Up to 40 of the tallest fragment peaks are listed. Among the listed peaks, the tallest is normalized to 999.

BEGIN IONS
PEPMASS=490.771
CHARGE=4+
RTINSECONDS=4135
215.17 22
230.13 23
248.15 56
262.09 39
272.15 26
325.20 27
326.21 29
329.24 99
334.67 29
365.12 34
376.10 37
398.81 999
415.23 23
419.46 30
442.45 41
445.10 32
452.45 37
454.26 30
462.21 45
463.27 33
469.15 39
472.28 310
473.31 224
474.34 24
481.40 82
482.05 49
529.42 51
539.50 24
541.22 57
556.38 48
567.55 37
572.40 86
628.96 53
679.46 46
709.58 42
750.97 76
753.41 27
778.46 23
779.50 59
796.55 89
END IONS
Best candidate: DIKPIPGGTPADLENLPGR (prob. 90%)
Mods: none; Molecular formula: C86H142N24O28; Explained intensity: 9%; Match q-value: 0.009; Measured neutral mass: 1959.055 Da
Ion assignments: 329.24 = y3 | 442.45 = y4 | 454.26 = b4 | 556.38 = y5 | 567.55 = b5 | 778.46 = b8

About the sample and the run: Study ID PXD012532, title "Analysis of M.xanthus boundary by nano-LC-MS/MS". Sampled organism(s): Myxococcus xanthus DK 1622. Conditions of this sample: strain: DK1622; material: colony cells from interaction zone; medium: CTT agar (1.5%); pairing: wild type with wild type (non-boundary); genotype: wild type. Digestion enzyme: trypsin. Precursors were fragmented using CID; instrument: LTQ Orbitrap Velos. MS2 resolution: low (0.5 m/z tolerance).